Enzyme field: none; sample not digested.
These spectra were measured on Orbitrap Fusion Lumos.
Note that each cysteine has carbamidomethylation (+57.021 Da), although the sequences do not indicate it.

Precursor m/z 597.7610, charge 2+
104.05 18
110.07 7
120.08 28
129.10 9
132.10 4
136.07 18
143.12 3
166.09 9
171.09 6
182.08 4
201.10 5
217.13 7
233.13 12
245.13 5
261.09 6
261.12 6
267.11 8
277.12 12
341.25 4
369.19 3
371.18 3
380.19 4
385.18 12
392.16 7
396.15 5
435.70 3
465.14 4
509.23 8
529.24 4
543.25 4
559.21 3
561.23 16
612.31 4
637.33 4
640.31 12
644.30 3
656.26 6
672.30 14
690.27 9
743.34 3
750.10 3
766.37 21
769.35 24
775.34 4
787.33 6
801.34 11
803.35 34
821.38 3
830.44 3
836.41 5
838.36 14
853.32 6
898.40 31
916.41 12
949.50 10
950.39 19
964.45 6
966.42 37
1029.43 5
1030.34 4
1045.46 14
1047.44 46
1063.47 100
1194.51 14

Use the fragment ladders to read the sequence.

The precursor has m/z 597.7610 and charge 2+, which gives a neutral mass of 1193.507 Da.

y-ion series, C-terminus onward, starting at 19.018 (water plus a proton):
y(n) 529.24: +510.22 = a gap (residues unknown)
y(n) 787.33: +258.09 = perhaps E + E
y(n) 950.39: +163.06 = Y
y(n) 1047.44: +97.05 = P
Delta (MH+ - last y): 147.07 = F

With a proton (1.007) as the starting point, the b ladder from the N-terminus reads:
b2 245.13: +244.12 = tentatively F + P, or L/I + M, order unknown
b(n) 916.41: +671.28 = a gap (residues unknown)
b(n) 1045.46: +129.05 = E
MH+ minus water minus the last b ion: 131.04 = M

b 916.41 plus y 529.24 differs from the neutral mass plus two protons by 250.13 = tentatively H + L/I, order unknown

What the steps support is FPY[258.09 Da][250.13 Da]EM; they leave the rest open.

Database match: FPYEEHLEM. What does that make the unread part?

258.09 = EE (calculated 258.085)
250.13 = HL (calculated 250.143)
Its calculated mass is 1193.506 Da, and the precursor gives 1193.507.

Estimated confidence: 99%
Matched peaks: imm M (104.05), imm H (110.07), imm F (120.08), imm Y (136.07), a2 (217.13), b2 (245.13), y2-H2O (261.09), a3 (380.19), internal EEH (396.15), internal EEHL (509.23), y4 (529.24), internal YEEH (559.21), internal PYEEH (656.26), internal PYEEHL (769.35), y6 (787.33), b7-H2O (898.40), b7 (916.41), y7 (950.39), y8-H2O (1029.43), b8 (1045.46), y8 (1047.44), prec (1194.51)